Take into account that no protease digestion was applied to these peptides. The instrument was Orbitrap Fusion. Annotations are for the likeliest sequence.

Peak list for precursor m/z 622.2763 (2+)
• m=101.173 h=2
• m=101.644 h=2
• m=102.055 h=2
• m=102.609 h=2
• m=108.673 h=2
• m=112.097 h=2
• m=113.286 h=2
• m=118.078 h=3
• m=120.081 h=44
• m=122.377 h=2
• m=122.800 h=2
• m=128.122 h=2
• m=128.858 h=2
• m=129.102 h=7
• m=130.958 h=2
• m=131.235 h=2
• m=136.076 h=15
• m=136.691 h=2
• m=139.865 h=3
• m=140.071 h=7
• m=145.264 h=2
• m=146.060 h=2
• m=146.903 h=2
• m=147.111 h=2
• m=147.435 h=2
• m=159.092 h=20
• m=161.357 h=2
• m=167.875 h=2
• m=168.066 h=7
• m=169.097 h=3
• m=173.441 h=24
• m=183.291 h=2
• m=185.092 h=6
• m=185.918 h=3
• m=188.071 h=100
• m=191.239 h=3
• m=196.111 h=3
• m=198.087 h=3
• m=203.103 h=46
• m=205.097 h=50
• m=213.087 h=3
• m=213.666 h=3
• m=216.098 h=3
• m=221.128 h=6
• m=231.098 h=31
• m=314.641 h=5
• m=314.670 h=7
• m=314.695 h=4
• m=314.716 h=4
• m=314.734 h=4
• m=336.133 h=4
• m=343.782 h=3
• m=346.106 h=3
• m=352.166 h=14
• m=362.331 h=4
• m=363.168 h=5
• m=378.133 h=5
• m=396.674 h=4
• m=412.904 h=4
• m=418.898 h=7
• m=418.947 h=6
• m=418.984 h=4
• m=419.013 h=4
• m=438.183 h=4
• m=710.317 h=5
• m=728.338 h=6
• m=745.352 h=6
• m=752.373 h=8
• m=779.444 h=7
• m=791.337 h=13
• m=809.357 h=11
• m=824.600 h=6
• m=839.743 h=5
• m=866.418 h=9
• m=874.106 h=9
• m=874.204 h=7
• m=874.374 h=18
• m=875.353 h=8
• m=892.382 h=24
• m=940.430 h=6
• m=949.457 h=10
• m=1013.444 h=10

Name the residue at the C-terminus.
W (tryptophan).

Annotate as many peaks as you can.
| m/z | ion |
|---|---|
| 102.055 | imm. E |
| 120.081 | imm. F |
| 159.092 | imm. W |
| 198.087 | internal-NT-H2O |
| 203.103 | a2 |
| 205.097 | y1 |
| 213.087 | b2-H2O |
| 216.098 | internal-NT |
| 231.098 | b2 |
| 352.166 | y2 |
| 363.168 | internal-NTF |
| 378.133 | b3 |
| 438.183 | b8-NH3²⁺ |
| 752.373 | y6 |
| 791.337 | b7 |
| 866.418 | y7 |
| 874.374 | b8-H2O |
| 875.353 | b8-NH3 |
| 892.382 | b8 |
| 949.457 | y8-CH4SO |
| 1013.444 | y8 |

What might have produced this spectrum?
TEM(+15.99)NGKNTFW - 0.99

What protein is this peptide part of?
NADH dehydrogenase [ubiquinone] 1 alpha subcomplex subunit 12 (NDUFA12, Q9UI09), residues 66 to 75.